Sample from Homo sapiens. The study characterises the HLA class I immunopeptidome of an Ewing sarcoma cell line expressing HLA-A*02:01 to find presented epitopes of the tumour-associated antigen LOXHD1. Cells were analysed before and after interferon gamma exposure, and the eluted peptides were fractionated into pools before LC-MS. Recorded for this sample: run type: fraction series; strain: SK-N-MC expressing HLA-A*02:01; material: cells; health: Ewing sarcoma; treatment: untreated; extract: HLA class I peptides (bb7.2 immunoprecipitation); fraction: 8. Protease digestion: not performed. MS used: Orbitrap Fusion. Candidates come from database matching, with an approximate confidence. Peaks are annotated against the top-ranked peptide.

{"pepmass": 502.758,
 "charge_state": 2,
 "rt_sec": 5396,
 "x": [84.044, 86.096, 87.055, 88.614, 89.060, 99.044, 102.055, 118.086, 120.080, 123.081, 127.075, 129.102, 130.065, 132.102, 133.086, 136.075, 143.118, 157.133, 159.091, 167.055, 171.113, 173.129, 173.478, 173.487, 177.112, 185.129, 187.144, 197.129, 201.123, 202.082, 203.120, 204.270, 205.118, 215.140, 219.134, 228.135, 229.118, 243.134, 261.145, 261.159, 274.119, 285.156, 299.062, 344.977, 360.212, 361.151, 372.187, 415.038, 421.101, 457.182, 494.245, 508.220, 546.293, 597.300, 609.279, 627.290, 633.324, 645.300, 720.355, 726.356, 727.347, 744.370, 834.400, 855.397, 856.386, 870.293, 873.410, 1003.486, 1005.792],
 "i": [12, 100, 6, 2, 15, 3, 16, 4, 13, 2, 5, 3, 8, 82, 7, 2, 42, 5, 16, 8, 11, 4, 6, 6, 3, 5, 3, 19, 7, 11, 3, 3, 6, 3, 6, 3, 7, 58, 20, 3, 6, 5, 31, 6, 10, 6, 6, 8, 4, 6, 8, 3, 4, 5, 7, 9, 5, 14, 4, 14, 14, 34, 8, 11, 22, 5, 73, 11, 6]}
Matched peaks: {"132.102": "y1 +L", "261.145": "y2 +E", "360.212": "y3 +V", "546.293": "y4 +W", "633.324": "y5 +S", "720.355": "y6 +S", "834.400": "y7 +N", "171.113": "b2 +GL", "285.156": "b3 +N", "372.187": "b4 +S", "645.300": "b6 +SW", "744.370": "b7 +V", "873.410": "b8 +E", "243.134": "y2-H2O", "627.290": "b6-H2O", "726.356": "b7-H2O", "727.347": "b7-NH3", "855.397": "b8-H2O", "856.386": "b8-NH3", "143.118": "a2", "494.245": "parent-NH3^2+", "201.123": "int. VE-CO", "202.082": "int. NS", "228.135": "int. LN", "229.118": "int. VE", "274.119": "int. SW", "361.151": "int. SSW", "84.044": "Imm-E-H2O", "86.096": "Imm-L/I", "87.055": "Imm-N", "102.055": "Imm-E", "159.091": "Imm-W"}
Best match: GLNSSWVEL (confidence 0.99)
Mods: none
Formula: C45H69N11O15
Theoretical neutral mass: 1003.4975 Da
Intensity explained: 73%
Bond coverage: 7 of 8
Protein: BCL2/adenovirus E1B 19 kDa protein-interacting protein 3-like (BNIP3L, O60238)
Position in protein: 31-39
Protein's organism: Homo sapiens
Neutral mass: 1003.501 Da
Order not fixed by the main ion series: G1-L2